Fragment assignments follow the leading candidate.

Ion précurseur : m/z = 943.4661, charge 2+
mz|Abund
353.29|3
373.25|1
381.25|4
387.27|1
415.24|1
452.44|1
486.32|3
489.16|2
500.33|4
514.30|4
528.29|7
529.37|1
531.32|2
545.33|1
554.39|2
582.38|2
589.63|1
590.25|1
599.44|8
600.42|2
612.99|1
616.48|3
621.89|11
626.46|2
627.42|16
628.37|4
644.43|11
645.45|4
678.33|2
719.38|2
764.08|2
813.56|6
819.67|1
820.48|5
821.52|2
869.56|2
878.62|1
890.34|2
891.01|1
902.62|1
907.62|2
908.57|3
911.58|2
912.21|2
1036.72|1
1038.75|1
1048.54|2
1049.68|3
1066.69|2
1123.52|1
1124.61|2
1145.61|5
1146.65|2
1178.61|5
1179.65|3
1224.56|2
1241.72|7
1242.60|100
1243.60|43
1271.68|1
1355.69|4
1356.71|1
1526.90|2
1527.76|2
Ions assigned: 590.25 (y4+) | 719.38 (y5+) | 1145.61 (y9+) | 1242.60 (y10+) | 621.89 (y10++) | 1355.69 (y11+) | 764.08 (y13++) | 813.56 (y14++) | 644.43 (b6+) | 1066.69 (b10+) | 514.30 (b5-NH3+) | 626.46 (b6-H2O+) | 627.42 (b6-NH3+) | 1049.68 (b10-NH3+) | 616.48 (a6+) | 628.37 (b6-NH3+ 13C) | 645.45 (b6+ 13C) | 1146.65 (y9+ 13C) | 1243.60 (y10+ 13C) | 1356.71 (y11+ 13C)
Proposed peptides:
1) LFVGNLPPDITEEEM[+15.9949]R[+10.0083] (99%)
Modified residues: oxidation on M15 and a heavy SILAC label on R16; Error: +0.5 ppm; Organism: Mus musculus; Order not shown by the fragments: L1-F2, G4-N5, P8-I10, E13-R16

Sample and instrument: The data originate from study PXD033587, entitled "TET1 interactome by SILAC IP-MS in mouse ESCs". Source organism: Mus musculus. Sample details: material: embryonic stem cells; silac mix: empty vector IP (light) vs Tet1 FLAG IP (heavy). The enzyme used for digestion was trypsin. The mass spectrometer used was LTQ Orbitrap Velos, with CID as the fragmentation method. Fragments were measured at unit resolution, so match them within 0.5 m/z.